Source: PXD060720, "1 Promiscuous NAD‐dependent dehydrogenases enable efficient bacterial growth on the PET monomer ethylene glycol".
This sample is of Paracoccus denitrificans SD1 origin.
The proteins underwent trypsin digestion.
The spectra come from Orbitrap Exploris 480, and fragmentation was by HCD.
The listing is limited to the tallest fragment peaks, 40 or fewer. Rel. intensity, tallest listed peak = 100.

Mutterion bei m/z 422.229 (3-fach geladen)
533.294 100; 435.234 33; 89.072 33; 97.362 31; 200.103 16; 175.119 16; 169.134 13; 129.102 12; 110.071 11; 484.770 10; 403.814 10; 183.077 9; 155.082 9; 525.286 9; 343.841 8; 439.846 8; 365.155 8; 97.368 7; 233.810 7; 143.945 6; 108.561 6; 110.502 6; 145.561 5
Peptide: AQPVGSARPPER
Certainty: 90%
Modified residues: none
Elemental formula: C53H89N19O17
Cleavages seen: 4 of 11
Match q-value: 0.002
Precursor neutral mass: 1263.665 Da
Residues the ladder does not order: A1-Q2, G5-E11
Peak identities: y1 = 175.119, b2-17 = 183.077, b2 = 200.103, y8^2 = 435.234, y9^2 = 484.770, y10^2 = 533.294